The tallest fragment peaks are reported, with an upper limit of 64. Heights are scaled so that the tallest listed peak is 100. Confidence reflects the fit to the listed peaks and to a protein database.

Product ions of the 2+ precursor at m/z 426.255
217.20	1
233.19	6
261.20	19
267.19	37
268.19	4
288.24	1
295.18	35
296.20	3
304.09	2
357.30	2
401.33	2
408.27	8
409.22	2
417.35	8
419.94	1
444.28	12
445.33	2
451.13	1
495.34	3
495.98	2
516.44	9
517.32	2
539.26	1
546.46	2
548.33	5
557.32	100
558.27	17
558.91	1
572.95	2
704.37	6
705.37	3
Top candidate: FFLSPLK
Confidence: tentative, 50%
Other candidates: FFLSPIK [tentative, 50%]
The sequence fits with Ile and with Leu.
Precursor neutral mass: 850.495 Da
Peak identities (best match): a2 = 267.19; b2 = 295.18; y3 = 357.30; b3 = 408.27; b3 13C = 409.22; prec-H2O^2 = 417.35; y4 = 444.28; y4 13C = 445.33; b4 = 495.34; y5 = 557.32; y5 13C = 558.27; y6 = 704.37; b6 = 705.37

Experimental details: Species: Magallana gigas. Proteolytic enzyme: trypsin. Fragments were measured at unit resolution, so match them within 0.5 m/z.